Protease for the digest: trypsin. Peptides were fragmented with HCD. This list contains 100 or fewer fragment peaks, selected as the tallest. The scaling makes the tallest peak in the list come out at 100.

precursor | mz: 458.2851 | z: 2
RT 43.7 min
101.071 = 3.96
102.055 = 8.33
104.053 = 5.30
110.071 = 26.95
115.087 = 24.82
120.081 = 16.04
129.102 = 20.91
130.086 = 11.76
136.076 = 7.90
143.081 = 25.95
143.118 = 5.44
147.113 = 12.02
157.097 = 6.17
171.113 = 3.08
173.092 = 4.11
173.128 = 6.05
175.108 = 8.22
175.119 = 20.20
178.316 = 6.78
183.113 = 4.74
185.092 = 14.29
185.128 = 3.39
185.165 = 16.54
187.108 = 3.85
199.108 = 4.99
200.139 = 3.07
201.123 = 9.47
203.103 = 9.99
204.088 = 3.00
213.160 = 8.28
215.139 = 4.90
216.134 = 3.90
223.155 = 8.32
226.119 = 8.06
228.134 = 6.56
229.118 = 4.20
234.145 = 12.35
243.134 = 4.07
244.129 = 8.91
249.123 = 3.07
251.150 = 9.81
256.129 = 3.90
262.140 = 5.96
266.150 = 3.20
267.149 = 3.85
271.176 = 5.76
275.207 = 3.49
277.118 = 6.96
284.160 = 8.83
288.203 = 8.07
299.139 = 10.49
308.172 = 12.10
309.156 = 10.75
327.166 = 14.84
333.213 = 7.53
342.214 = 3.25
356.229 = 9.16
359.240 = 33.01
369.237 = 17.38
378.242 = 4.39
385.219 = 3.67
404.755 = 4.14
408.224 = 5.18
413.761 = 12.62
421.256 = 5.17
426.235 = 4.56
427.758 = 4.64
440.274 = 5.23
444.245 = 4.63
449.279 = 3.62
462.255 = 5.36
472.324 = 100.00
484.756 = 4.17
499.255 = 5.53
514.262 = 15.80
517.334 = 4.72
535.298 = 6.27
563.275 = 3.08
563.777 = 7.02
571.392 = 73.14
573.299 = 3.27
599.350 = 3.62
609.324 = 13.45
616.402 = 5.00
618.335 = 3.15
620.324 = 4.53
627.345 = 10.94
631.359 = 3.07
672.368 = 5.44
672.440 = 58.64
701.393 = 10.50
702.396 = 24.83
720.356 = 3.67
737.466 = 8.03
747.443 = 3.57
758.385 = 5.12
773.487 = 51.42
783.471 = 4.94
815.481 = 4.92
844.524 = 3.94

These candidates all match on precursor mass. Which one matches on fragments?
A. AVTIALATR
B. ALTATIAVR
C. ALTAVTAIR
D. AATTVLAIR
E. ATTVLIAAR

Option: D; peptide: AATTVLAIR.

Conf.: almost certain
What each peak is:
y1	175.119
y2	288.203
y3	359.240
y4	472.324
y5	571.392
y6	672.440
y7	773.487
y8	844.524
b2	143.081
b3	244.129
b5	444.245
y2-NH3	271.176
y3-NH3	342.214
y7-H2O^2	378.242
y8-H2O^2	413.761
b3-H2O	226.119
b4-H2O	327.166
b5-H2O	426.235
a2	115.087
a3	216.134
precursor-H2O^2	449.279
internal-AT	173.092
internal-TV-CO	173.128
internal-TT-CO	175.108
internal-TV-H2O	183.113
internal-TT-H2O	185.092
internal-LA	185.128
internal-VL-CO	185.165
internal-TV	201.123
internal-TT	203.103
internal-VL	213.160
Probable co-eluting peptide: AVHINTQFEVSK (3+, m/z 458.25): y1 147.113, b2 171.113, y2 234.145, b3 308.172, y3 333.213, b4 421.256, y4 462.255, b5 535.298, y5 609.324